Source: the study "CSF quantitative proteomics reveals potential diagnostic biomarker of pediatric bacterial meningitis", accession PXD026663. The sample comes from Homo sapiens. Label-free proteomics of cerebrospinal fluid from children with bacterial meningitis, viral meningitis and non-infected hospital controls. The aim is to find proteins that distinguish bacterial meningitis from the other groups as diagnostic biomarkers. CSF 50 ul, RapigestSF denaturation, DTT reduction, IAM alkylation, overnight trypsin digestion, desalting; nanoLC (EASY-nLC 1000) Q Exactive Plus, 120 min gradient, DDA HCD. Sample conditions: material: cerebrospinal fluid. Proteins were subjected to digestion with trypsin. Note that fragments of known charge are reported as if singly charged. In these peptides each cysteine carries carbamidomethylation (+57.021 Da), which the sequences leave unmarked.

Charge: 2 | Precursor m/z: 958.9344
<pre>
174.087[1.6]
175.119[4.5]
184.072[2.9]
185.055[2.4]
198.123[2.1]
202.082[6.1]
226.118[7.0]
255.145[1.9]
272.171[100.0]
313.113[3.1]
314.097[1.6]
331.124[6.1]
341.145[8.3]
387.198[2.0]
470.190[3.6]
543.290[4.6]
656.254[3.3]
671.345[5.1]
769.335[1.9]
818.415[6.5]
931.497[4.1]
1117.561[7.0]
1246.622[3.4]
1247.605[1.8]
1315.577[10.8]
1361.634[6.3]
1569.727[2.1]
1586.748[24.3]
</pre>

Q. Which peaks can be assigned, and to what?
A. 272.171 y2, 1586.748 y14, 341.145 int(PQD), 1117.561 y10, 226.118 int(PQ), 818.415 y7, 1361.634 y12, 202.082 b2, 331.124 b3, 671.345 y6, 543.290 y5, 175.119 y1, 931.497 y8, 470.190 int(EPQD), 656.254 int(PQDEGE), 313.113 b3-H2O, 184.072 b2-H2O, 185.055 b2-NH3, 198.123 int(PQ-CO), 1569.727 y14-NH3, 387.198 y3, 255.145 y2-NH3, 174.087 a2, 314.097 b3-NH3

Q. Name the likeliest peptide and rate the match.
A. {"NSEPQDEGELFQGVDPR": "99%"}

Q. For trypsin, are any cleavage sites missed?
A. None present.

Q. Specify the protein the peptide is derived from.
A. Neurosecretory protein VGF (VGF, O15240), residues 64 to 80.